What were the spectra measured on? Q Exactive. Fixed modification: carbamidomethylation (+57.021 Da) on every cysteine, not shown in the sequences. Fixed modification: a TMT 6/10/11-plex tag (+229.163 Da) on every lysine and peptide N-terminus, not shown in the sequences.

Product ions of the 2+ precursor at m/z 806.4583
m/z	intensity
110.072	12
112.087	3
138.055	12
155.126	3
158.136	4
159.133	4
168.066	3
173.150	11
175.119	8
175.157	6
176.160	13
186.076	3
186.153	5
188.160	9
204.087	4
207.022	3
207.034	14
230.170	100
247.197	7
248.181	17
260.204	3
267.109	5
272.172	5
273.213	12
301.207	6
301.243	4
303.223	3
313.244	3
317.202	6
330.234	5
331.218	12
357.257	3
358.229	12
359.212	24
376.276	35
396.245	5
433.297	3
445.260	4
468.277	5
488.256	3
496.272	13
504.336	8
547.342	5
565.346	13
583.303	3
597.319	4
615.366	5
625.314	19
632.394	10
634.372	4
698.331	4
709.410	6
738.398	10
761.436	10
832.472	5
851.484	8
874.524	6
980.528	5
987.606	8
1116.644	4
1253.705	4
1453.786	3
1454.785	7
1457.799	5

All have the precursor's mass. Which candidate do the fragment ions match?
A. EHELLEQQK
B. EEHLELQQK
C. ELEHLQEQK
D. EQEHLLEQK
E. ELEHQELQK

Choice A (EHELLEQQK). Matches among the b and y ions: 14 for A, 11 for B, 8 for C, 4 for D and 6 for E.

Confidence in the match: confident, 99%
Peak labels:
110.072  immonium H
230.170  cleaved tag
331.218  a1
359.212  b1
376.276  y1
468.277  a2
496.272  b2
504.336  y2
597.319  a3
615.366  y3-NH3
625.314  b3
632.394  y3
738.398  b4
761.436  y4
851.484  b5
874.524  y5
980.528  b6
987.606  y6
1116.644  y7
1253.705  y8